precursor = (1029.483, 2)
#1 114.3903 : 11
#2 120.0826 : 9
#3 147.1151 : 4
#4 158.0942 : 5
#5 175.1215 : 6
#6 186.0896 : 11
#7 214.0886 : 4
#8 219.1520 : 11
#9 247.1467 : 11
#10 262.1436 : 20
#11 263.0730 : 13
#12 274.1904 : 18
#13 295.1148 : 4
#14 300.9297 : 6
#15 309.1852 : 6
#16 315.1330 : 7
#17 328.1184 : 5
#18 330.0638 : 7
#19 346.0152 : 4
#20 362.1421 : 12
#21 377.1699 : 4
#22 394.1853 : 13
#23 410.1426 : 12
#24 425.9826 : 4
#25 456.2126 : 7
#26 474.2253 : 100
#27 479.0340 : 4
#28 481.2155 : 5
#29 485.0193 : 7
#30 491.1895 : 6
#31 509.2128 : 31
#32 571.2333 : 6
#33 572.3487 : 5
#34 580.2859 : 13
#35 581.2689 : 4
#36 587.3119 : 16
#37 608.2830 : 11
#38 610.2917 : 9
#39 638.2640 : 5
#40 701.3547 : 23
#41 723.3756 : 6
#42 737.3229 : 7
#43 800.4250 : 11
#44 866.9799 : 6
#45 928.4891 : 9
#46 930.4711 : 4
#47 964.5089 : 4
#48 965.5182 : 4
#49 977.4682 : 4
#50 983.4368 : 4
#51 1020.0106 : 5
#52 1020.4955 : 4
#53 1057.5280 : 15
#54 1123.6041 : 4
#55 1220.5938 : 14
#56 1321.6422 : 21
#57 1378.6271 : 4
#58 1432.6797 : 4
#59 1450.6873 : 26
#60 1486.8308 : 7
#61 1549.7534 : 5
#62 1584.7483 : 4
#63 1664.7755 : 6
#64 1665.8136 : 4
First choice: VFM(ox)DVETYEQVNLPDDK (0.99)
Formula: C90H136N20O33S | Theoretical neutral mass: 2056.9299 Da | Matched intensity: 71% | Measured neutral mass: 2056.951 Da | Residues the ladder does not order: V1-F2
Peak labels: y4 at 474.2253 | b4 at 509.2128 | y12 at 1450.6873 | y6 at 701.3547 | y11 at 1321.6422 | y2 at 262.1436 | y5 at 587.3119 | y9 at 1057.5280 | y10 at 1220.5938 | internal M(ox)D at 263.0730 | b3 at 394.1853 | a5 at 580.2859 | internal FM(ox)D at 410.1426 | internal M(ox)DV at 362.1421 | y7 at 800.4250 | b2 at 247.1467 | a2 at 219.1520 | b5 at 608.2830 | y8 at 928.4891 | F immonium at 120.0826 | b6 at 737.3229 | y4-H2O at 456.2126 | y14 at 1664.7755 | internal M(ox)DVE at 491.1895 | internal PDD at 328.1184 | a4 at 481.2155 | y13 at 1549.7534 | internal FM(ox) at 295.1148 | b13 at 1584.7483 | y1 at 147.1151 | y12-H2O at 1432.6797 | y3 at 377.1699 | b8-H2O at 983.4368

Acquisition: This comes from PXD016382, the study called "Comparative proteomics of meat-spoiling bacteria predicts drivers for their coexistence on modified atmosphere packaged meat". Sample conditions: material: bacterial cells; medium: meat simulation medium; time: exponential growth phase. The digestion used trypsin. The measurements used Q Exactive HF-X as the mass spectrometer and HCD for fragmentation.